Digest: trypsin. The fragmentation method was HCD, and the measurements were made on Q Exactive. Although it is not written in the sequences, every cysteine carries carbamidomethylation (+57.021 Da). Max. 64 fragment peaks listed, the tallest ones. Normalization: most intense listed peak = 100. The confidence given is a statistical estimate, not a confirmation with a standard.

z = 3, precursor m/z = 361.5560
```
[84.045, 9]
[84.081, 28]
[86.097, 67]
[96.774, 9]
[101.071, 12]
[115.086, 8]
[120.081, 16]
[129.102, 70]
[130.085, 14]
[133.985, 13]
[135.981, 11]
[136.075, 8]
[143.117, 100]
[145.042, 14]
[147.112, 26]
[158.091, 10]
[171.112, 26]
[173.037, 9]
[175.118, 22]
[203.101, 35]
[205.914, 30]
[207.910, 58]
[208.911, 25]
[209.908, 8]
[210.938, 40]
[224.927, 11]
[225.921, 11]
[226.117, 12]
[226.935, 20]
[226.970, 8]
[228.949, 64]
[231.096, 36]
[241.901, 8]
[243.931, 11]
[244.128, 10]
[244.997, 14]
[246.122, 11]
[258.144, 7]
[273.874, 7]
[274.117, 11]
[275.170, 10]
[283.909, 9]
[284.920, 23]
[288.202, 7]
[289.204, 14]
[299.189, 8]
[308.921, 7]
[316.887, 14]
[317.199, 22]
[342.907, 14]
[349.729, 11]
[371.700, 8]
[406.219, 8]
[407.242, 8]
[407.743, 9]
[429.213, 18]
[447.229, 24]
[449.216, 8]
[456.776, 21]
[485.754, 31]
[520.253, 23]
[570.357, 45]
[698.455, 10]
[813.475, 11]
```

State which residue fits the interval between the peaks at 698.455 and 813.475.
The peaks are 115.020 apart, matching aspartate (D) with residue mass 115.027.

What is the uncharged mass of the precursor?
It is 1081.646 Da, since (m/z − 1.00728) × 3 gives that value.

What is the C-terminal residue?
Lysine (K)

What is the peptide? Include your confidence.
AVVDKPVVQK (prob. 0.99)

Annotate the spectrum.
y1 = 147.112 | y2 = 275.170 | y5 = 570.357 | y6 = 698.455 | y6++ = 349.729 | y7 = 813.475 | y7++ = 407.242 | y8++ = 456.776 | b2 = 171.112 | y1-H2O = 129.102 | y1-NH3 = 130.085 | y2-NH3 = 258.144 | a2 = 143.117 | imm Q-NH3 = 84.045 | imm K-NH3 = 84.081 | imm Q = 101.071 | y7++ isotope = 407.743

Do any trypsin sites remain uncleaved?
No, none.